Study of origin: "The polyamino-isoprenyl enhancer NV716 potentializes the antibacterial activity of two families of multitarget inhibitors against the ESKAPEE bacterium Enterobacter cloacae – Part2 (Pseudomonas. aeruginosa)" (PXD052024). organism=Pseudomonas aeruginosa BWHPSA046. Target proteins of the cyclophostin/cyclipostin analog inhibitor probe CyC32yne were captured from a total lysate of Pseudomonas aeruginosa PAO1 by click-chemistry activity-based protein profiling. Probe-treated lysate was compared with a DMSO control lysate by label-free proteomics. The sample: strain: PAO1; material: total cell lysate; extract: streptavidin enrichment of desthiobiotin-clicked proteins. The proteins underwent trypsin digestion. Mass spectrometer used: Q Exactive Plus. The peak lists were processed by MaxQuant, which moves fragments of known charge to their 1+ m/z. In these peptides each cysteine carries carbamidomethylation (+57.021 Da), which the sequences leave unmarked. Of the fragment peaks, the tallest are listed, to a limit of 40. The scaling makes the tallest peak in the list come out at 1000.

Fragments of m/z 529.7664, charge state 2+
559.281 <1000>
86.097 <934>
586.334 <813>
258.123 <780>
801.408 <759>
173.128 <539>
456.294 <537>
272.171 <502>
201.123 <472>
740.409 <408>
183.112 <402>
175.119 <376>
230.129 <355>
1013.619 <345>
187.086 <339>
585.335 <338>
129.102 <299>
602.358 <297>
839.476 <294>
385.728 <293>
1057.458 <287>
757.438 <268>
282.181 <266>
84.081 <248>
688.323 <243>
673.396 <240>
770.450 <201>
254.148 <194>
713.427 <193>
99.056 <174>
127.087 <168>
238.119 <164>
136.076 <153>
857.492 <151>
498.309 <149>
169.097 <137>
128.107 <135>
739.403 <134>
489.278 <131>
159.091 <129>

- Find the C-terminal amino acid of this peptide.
  R = arginine.

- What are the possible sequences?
  AWLEPSAER
Match probability: 0.98

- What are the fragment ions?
  - 86.097: imm. L/I
- 159.091: imm. W
- 175.119: y1+
- 230.129: a2+
- 258.123: b2+
- 559.281: y5+
- 688.323: y6+
- 801.408: y7+

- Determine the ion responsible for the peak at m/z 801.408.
  You are looking at y7+ at m/z 801.408, which corresponds to the last 7 residues (LEPSAER), charge 1+.